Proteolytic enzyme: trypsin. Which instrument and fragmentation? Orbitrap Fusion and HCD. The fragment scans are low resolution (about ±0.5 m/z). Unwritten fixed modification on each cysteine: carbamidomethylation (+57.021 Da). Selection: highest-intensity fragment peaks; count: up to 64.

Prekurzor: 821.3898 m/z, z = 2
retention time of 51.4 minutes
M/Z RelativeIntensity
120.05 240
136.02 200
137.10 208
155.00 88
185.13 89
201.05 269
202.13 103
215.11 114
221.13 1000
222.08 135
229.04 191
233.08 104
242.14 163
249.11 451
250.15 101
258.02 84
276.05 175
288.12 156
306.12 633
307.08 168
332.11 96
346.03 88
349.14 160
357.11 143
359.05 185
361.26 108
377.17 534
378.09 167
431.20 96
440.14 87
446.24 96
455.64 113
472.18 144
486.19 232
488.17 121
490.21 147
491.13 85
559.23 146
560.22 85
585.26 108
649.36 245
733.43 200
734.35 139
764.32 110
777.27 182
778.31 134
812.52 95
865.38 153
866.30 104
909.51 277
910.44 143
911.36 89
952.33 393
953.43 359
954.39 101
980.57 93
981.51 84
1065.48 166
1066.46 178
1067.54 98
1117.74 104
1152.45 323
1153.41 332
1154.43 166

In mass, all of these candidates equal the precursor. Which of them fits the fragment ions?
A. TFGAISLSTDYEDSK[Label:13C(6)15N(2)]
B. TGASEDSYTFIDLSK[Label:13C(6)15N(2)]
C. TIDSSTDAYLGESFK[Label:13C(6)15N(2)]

A, namely TFGAISLSTDYEDSK[Label:13C(6)15N(2)].

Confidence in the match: 99%
Marked peaks: 155.00 = y1, 242.14 = y2, 357.11 = y3, 486.19 = y4, 649.36 = y5, 764.32 = y6, 865.38 = y7, 952.33 = y8, 1065.48 = y9, 1152.45 = y10, 249.11 = b2, 306.12 = b3, 377.17 = b4, 490.21 = b5, 777.27 = b8, 137.10 = y1-H2O, 288.12 = b3-H2O, 359.05 = b4-H2O, 472.18 = b5-H2O, 559.23 = b6-H2O, 221.13 = a2, 349.14 = a4, 812.52 = parent-H2O++, 120.05 = imm. F, 136.02 = imm. Y, 378.09 = b4 isotope, 866.30 = y7 isotope